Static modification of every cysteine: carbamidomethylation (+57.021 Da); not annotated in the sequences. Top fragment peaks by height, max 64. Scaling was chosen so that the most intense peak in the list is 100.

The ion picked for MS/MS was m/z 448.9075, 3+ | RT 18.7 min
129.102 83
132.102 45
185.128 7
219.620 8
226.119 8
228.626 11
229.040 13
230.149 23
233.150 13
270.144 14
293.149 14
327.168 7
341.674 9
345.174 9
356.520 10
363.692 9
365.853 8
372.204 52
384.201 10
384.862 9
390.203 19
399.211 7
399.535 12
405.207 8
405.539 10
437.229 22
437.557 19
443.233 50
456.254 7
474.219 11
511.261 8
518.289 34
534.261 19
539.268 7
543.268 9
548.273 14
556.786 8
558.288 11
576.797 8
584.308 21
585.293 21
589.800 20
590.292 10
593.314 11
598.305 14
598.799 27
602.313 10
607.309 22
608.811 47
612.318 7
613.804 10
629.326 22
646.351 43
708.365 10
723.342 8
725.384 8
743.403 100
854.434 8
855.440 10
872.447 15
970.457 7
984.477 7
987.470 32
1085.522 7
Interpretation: KTKDEPQRETL
Estimated probability: 0.99
Also possible: nothing close
Calculated monoisotopic mass: 1343.7045 Da; Bond coverage: 9 of 10; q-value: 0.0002; Protein: CD9 antigen (CD9, P21926); Organism: Homo sapiens; Observed mass: 1343.701 Da; Stretches of unproven order: R8-E9
Fragment matches: 132.102 = y1 | 226.119 = internal-PQ | 228.626 = b4-NH3 2+ | 230.149 = b2 | 233.150 = y2 | 293.149 = b5-NH3 2+ | 341.674 = b6-NH3 2+ | 345.174 = internal-TKD | 363.692 = y6-NH3 2+ | 372.204 = y6 2+ | 405.207 = b7-H2O 2+ | 443.233 = parent-NH3 3+ | 474.219 = internal-TKDE | 511.261 = internal-EPQR | 518.289 = y4 | 548.273 = b9-NH3 2+ | 556.786 = b9 2+ | 558.288 = y9 2+ | 584.308 = b5-H2O | 598.305 = b10-H2O 2+ | 598.799 = b10-NH3 2+ | 602.313 = b5 | 607.309 = b10 2+ | 608.811 = y10 2+ | 629.326 = y5-NH3 | 646.351 = y5 | 743.403 = y6 | 854.434 = y7-H2O | 872.447 = y7 | 987.470 = y8

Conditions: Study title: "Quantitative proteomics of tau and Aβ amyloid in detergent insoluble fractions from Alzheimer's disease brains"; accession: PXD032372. The origin of the sample is Homo sapiens. The digesting enzyme was Lys-N. Precursors were fragmented using HCD; instrument: Orbitrap Eclipse.